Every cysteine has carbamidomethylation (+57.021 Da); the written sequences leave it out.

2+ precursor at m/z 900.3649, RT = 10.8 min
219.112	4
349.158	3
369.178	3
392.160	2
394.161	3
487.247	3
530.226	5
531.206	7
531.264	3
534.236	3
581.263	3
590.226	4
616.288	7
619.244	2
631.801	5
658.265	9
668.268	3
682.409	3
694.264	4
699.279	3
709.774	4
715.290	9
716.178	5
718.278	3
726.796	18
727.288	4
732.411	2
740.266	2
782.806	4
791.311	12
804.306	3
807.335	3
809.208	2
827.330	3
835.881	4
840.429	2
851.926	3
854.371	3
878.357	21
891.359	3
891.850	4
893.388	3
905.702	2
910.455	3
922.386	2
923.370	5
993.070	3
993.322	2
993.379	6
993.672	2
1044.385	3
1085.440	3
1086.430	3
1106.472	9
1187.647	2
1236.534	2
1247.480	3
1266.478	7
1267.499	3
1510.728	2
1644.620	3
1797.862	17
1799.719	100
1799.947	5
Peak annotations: {"y5": 658.27, "y6 +G": 715.29, "y7 +Y": 878.36, "y8 +D": 993.38, "y9 +L": 1106.47, "y10 +C": 1266.48, "y11 2+ +W": 726.80, "y12 2+ +E": 791.31, "b2 +FA": 219.11, "b4 +EW": 534.24, "b5 +C": 694.26, "b6 +L": 807.34, "b7 +D": 922.39, "b8 +Y": 1085.44, "y11-NH3 2+": 718.28, "y12-NH3 2+": 782.81, "b13-H2O 2+": 804.31, "precursor-H2O 2+": 891.36, "precursor-NH3 2+": 891.85, "precursor": 1799.72}
Putative peptide: FAEWCLDYGEHGCR 99%
Error: -2.2 ppm
Bond coverage: 8 of 13
Stretches of unproven order: F1-A2, E10-R14

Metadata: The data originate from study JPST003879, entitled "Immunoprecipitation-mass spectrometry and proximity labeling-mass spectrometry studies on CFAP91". The sample is from Mus musculus. Experimental condition: method: nanoLC-MS/MS, timsTOF Pro. Digestion protease: trypsin.